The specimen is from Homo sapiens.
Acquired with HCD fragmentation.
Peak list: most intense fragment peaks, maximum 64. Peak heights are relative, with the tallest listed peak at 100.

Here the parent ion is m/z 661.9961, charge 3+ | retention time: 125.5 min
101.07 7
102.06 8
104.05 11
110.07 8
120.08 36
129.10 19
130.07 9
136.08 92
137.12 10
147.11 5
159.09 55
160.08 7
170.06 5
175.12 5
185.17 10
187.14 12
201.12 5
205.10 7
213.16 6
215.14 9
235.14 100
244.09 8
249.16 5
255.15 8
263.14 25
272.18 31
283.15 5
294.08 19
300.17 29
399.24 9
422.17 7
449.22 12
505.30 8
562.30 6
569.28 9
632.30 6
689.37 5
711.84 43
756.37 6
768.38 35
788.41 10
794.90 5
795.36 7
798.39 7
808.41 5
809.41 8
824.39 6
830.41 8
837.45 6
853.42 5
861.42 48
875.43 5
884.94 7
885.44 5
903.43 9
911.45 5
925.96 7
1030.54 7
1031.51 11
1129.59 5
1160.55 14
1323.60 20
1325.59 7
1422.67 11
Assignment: YVWLVYEQDRPLKC(cam)D [confident, 99%]
Chemical formula: C91H134N22O26S; Calculated monoisotopic mass: 1982.9560 Da; Bonds covered: 11 of 14; Protein match: Phosphatidylethanolamine-binding protein 1 (PEBP1, P30086); Organism: Homo sapiens; Observed mass: 1982.966 Da
Fragment ions: 101.07 -> imm. Q, 102.06 -> imm. E, 136.08 -> imm. Y, 159.09 -> imm. W, 185.17 -> LV-CO internal, 213.16 -> LV internal, 235.14 -> a2, 244.09 -> QD internal, 263.14 -> b2, 272.18 -> WL-CO internal, 294.08 -> y2, 300.17 -> WL internal, 399.24 -> VWL internal, 422.17 -> y3, 449.22 -> b3, 562.30 -> b4, 632.30 -> y5, 711.84 -> y11++, 768.38 -> y12++, 788.41 -> y6, 861.42 -> y13++, 903.43 -> y7, 925.96 -> b14++, 1160.55 -> y9, 1323.60 -> y10, 1422.67 -> y11